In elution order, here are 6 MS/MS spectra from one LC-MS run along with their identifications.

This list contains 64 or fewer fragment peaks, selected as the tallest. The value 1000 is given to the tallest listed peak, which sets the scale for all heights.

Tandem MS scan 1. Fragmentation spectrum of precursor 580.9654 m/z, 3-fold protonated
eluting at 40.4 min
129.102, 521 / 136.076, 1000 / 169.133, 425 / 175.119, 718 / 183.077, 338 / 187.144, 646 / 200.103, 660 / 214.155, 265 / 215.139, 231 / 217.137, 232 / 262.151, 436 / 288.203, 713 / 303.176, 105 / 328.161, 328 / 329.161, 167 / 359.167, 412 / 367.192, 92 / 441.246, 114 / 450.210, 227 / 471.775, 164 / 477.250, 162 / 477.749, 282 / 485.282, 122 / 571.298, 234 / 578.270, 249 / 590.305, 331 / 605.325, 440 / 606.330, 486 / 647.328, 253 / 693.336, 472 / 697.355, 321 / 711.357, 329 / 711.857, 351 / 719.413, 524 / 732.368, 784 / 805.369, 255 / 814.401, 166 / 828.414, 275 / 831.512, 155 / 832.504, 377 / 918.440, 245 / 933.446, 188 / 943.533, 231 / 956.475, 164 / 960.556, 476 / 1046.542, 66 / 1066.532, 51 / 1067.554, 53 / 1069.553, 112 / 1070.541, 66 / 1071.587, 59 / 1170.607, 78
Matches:
1. ISNQQTLQHLQGMSR [99%]
Intensity explained: 15%; Bond coverage: 9 of 14; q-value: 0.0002; Organism: Mus musculus; Neutral mass: 1739.874 Da
Peak labels: 175.119 (y1); 262.151 (y2); 828.414 (y7); 578.270 (y5); 450.210 (y4); 814.401 (y14^2); 956.475 (y8); 1069.553 (y9); 1170.607 (y10)

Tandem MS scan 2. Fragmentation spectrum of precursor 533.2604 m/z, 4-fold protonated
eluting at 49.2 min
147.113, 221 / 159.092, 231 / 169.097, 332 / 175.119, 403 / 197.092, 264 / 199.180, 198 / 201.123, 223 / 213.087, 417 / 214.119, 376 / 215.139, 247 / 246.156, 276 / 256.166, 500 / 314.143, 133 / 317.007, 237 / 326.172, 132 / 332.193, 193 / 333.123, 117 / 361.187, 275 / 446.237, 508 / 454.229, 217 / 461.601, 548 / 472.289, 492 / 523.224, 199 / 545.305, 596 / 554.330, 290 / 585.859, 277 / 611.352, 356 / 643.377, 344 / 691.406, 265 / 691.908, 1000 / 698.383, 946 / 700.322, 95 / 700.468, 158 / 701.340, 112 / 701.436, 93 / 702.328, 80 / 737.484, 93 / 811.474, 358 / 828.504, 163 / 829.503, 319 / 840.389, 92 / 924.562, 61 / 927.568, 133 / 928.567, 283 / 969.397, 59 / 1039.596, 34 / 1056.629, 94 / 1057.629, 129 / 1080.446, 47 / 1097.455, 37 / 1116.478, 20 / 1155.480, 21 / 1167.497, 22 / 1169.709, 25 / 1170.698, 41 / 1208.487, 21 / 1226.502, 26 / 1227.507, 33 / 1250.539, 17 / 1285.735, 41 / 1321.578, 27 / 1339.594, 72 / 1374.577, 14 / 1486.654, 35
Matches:
1. IEQWEQEHSTAFVVNGQK [90%]
Intensity explained: 16%; Bond coverage: 6 of 17; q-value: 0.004; Organism: Mus musculus; Neutral mass: 2129.012 Da
Peak labels: 545.305 (y5); 446.237 (y4); 215.139 (a2); 159.092 (immonium W); 147.113 (y1); 332.193 (y3); 1339.594 (b11); 1486.654 (b12); 1321.578 (b11-H2O); 1250.539 (b10-H2O)

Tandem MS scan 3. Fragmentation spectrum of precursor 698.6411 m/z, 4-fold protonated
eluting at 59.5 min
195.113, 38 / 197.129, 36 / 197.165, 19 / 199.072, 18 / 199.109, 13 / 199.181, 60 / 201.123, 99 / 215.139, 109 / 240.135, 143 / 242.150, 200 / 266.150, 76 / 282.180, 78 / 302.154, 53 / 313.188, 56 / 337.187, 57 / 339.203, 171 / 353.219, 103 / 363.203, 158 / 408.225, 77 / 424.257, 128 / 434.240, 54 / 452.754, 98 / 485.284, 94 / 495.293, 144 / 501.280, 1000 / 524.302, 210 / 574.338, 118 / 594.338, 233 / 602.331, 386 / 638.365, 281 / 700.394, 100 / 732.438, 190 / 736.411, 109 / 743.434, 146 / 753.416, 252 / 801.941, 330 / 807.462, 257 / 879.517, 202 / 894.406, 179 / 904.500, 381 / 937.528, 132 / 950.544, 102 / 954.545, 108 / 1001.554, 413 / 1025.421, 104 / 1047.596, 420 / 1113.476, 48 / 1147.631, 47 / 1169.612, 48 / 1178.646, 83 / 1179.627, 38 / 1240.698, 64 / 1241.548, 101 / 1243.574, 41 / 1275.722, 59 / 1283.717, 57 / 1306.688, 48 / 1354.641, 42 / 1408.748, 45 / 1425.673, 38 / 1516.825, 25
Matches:
1. KTVFQPVHPIQPIQMPAFTTVQRK [90%]
Intensity explained: 27%; Bond coverage: 8 of 23; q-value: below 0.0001; Organism: Mus musculus; Neutral mass: 2790.535 Da
Peak labels: 1047.596 (y9); 638.365 (b11^2); 807.462 (b14^2); 524.302 (y9^2); 732.438 (y6); 339.203 (PIQ internal); 743.434 (b13^2); 937.528 (b8); 574.338 (b10^2); 950.544 (y8); 485.284 (TVQR internal); 1178.646 (y10); 1275.722 (b11); 1306.688 (y11); 1516.825 (y13)

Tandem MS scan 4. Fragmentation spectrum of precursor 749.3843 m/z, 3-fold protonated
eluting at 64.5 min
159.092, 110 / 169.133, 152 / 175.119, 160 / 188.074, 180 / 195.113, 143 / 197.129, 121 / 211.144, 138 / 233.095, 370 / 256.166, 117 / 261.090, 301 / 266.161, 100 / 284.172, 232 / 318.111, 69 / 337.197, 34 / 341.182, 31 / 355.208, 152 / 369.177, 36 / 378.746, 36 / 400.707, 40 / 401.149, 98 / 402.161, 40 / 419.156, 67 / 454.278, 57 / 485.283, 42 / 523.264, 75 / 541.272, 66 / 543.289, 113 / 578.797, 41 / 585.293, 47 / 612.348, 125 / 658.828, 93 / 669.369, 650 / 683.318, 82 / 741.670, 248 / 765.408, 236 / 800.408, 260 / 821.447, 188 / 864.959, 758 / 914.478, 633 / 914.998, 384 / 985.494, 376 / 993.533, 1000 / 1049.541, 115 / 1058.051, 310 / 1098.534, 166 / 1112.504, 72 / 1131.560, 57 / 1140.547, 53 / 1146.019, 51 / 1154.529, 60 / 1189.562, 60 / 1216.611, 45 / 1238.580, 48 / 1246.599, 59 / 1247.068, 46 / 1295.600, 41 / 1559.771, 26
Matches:
1. MEGTVSLLVFRQEEAFHPR [99%]
Intensity explained: 38%; Bond coverage: 9 of 18; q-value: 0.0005; Organism: Mus musculus; Neutral mass: 2245.131 Da
Peak labels: 993.533 (y17^2); 864.959 (y14^2); 233.095 (a2); 1058.051 (y18^2); 261.090 (b2); 821.447 (y13^2); 175.119 (y1); 1049.541 (y18-NH3^2); 401.149 (b4-H2O); 658.828 (y10^2); 318.111 (b3); 419.156 (b4); 585.293 (y9^2)

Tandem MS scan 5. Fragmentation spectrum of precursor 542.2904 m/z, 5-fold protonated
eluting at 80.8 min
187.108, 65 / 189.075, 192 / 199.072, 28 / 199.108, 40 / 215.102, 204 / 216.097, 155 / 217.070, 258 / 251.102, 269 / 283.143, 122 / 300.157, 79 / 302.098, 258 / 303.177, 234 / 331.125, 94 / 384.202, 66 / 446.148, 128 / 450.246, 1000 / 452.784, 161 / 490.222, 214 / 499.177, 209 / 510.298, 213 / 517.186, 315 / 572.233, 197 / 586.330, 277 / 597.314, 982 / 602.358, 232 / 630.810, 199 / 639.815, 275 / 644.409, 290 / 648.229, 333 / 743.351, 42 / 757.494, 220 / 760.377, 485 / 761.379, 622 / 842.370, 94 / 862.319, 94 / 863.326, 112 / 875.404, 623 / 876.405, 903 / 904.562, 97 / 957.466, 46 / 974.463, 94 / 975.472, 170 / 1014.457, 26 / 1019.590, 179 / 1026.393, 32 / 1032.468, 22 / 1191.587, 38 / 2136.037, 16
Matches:
1. FVHSENQHLVSPEALDFLDKLLR [90%]
Intensity explained: 21%; Bond coverage: 9 of 22; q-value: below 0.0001; Organism: Mus musculus; Neutral mass: 2706.416 Da
Peak labels: 644.409 (y5); 639.815 (b11^2); 602.358 (y10^2); 757.494 (y6); 490.222 (b8^2); 510.298 (y8^2); 630.810 (b11-H2O^2); 1019.590 (y8); 452.784 (y7^2); 904.562 (y7); 300.157 (ALD internal); 384.202 (b3); 1191.587 (b10)
Probable second peptide in the scan: SQDDAMVDYFFQR, charge 3, m/z 541.24; its peaks: 216.097 (b2); 303.177 (y2); 331.125 (b3); 446.148 (b4); 450.246 (y3); 517.186 (b5); 597.314 (y4); 648.229 (b6); 760.377 (y5); 862.319 (b8); 875.404 (y6)

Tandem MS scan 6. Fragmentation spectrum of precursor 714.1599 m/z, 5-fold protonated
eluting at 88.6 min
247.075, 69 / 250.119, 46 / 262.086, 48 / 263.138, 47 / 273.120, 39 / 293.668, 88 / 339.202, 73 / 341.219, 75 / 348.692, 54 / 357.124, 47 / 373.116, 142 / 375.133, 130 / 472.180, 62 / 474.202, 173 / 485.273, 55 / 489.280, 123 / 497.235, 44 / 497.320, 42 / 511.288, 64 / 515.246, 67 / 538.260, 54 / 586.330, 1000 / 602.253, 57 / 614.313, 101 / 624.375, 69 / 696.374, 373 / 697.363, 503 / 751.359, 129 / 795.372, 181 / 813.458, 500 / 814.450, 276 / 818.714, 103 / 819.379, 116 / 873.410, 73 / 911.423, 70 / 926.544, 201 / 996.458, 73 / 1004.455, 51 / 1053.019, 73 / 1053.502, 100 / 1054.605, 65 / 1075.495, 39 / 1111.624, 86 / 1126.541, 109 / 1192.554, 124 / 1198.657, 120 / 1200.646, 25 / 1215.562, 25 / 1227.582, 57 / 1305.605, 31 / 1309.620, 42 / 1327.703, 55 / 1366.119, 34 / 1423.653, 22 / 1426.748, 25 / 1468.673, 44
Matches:
1. IATPQIVINYAMFLEEHKYFEESFKAYER [90%]
Intensity explained: 14%; Bond coverage: 11 of 28; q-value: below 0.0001; Organism: Mus musculus; Neutral mass: 3565.763 Da
Peak labels: 751.359 (y17^3); 1126.541 (y17^2); 818.714 (y19^3); 996.458 (y15^2); 1053.019 (y16^2); 624.375 (b6); 515.246 (y8^2); 511.288 (b5); 1227.582 (y19^2); 538.260 (y4); 1468.673 (y11); 1366.119 (y21^2); 1305.605 (y10)

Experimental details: The origin of the sample is Mus musculus. Digestion was done with trypsin. Fragmentation by HCD; spectra measured on Q Exactive HF-X.